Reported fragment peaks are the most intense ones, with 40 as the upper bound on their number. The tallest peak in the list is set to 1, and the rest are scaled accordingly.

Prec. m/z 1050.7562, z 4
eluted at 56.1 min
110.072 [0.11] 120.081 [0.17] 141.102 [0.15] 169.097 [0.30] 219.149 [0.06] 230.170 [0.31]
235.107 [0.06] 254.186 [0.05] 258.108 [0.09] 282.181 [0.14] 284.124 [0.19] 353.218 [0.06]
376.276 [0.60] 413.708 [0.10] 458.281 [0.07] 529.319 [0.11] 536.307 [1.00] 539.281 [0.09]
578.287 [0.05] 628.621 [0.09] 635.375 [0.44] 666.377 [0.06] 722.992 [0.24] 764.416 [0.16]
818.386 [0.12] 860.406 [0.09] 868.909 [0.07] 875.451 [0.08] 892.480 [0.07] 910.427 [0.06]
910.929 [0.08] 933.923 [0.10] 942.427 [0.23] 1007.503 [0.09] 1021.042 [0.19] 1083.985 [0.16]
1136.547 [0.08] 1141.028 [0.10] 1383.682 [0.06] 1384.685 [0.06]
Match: (+229.16)-K(+100.02)AHC(+57.02)LSEVEHDTM(+15.99)PADLPAIAADFVEDQEVC(+57.02)K(+229.16)
Chance of being right: 0.85
Chemical formula: C174[13C]8H285N43[15N]2O62S3
Calculated mass: 4198.9903 Da
Mass error: +1.3 ppm
Matched intensity: 88%
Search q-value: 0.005
Protein match: Albumin (Alb, P07724)
Position in protein: 310-341
Measured neutral mass: 4198.996 Da
Annotated peaks: [(110.07, "immonium H"), (120.08, "immonium F"), (141.10, "internal-PA-CO"), (169.10, "internal-PA"), (230.17, "whole tag"), (258.11, "internal-QE"), (282.18, "internal-LPA"), (284.12, "internal-PAD"), (353.22, "internal-PAIA"), (376.28, "y1"), (413.71, "b4++"), (458.28, "b1"), (529.32, "b2"), (536.31, "y2"), (539.28, "internal-PAIAAD"), (578.29, "b7++"), (628.62, "b13+++"), (635.38, "y3"), (666.38, "b3"), (722.99, "b16+++"), (764.42, "y4"), (818.39, "b11++"), (868.91, "b12++"), (875.45, "y5-NH3"), (892.48, "y5"), (942.43, "b13++"), (1007.50, "y6"), (1083.99, "b16++"), (1136.55, "y7"), (1383.68, "b9"), (1384.69, "b9 iso1")]

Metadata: Sample source (organism): Mus musculus. Conditions of this sample: strain: C57BL/6 background; material: tibialis anterior muscle; health: mixed: healthy and Duchenne muscular dystrophy models; time: 16 weeks of age; multiplexed genotypes: wild type, mdx, mdx52 (3 mice each); fraction: IEF fraction 17. Digest: trypsin. Mass spectrometer Q Exactive, fragmentation HCD.